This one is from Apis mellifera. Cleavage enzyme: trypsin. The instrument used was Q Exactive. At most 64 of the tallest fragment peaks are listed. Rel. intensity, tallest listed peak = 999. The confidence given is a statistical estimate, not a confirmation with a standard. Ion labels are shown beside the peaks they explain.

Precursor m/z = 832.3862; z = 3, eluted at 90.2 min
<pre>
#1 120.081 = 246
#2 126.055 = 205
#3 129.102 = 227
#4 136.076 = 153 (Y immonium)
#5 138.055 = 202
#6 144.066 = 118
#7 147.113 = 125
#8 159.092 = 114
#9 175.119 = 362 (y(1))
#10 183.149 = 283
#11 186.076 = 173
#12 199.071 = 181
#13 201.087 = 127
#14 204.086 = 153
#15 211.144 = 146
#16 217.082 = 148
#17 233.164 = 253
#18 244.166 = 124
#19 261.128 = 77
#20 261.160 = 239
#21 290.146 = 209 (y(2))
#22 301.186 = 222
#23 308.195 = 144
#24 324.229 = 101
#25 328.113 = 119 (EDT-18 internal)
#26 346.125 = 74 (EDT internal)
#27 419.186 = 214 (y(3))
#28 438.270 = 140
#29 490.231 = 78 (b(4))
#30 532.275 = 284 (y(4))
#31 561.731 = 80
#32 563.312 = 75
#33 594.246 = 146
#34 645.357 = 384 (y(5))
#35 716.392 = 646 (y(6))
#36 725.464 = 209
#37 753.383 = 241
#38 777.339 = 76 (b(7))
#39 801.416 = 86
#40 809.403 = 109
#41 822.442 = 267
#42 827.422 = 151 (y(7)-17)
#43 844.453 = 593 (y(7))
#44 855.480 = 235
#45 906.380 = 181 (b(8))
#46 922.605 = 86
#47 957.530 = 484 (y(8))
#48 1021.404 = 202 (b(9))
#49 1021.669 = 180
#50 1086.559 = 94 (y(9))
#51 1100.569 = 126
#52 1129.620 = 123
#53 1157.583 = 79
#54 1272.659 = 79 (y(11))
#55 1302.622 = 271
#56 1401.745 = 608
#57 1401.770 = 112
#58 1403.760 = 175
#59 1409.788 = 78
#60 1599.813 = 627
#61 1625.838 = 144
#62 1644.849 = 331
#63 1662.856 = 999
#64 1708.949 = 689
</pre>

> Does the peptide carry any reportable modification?
None.

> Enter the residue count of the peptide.
22 residues long.

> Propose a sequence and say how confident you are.
  TPYQSEAEDTTDAELQALLEDR, 0.99

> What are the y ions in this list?
y1, y2, y3, y4, y5, y6, y7, y8, y9 and y11.

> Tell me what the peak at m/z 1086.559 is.
m/z 1086.559: y(9), the last 9 residues (ELQALLEDR), charge 1+.